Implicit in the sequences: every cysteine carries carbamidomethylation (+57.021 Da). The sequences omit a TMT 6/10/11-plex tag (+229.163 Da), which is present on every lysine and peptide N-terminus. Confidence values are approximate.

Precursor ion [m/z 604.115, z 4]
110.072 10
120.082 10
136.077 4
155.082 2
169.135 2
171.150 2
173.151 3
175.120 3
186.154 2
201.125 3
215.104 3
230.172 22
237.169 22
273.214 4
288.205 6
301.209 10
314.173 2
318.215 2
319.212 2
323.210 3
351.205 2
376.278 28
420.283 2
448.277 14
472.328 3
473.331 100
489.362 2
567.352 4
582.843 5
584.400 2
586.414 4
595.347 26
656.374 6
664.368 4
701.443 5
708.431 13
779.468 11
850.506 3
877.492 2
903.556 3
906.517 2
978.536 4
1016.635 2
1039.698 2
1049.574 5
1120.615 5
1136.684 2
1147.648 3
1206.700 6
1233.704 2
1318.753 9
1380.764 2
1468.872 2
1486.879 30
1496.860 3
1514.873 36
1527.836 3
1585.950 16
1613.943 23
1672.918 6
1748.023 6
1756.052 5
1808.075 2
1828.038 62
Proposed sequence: AFFIAATGRPGPVVVDIPK - 99%
PTMs: only the fixed ones
Elemental formula: C109[13C]8H187N25[15N]2O27
Calculated mass: 2412.4299 Da
Bonds covered: 14 of 18
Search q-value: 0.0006
Precursor neutral mass: 2412.431 Da
Order taken from the database: T7-R9, P10-G11, P12-V13
Fragment matches:
120.082,Imm-F
155.082,int PG
215.104,int VD
230.172,intact tag
237.169,y2^2
273.214,a1
301.209,b1
314.173,int VVD
351.205,int PGPV
376.278,y1
420.283,a2
448.277,b2
473.331,y2
567.352,a3
582.843,b9^2
586.414,y3
595.347,b3
701.443,y4
708.431,b4
779.468,b5
850.506,b6
1147.648,b9-NH3
1318.753,b11
1486.879,a13
1496.860,b13-H2O
1514.873,b13
1585.950,a14
1613.943,b14
1828.038,b16

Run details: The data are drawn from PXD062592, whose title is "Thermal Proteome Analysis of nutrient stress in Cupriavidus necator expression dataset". Organism of origin: Cupriavidus necator H16. The sample: strain: H16; material: cells. Proteins were subjected to digestion with trypsin. What were the spectra measured on? Q Exactive. The software merged each recognised isotope cluster into one peak at charge 1.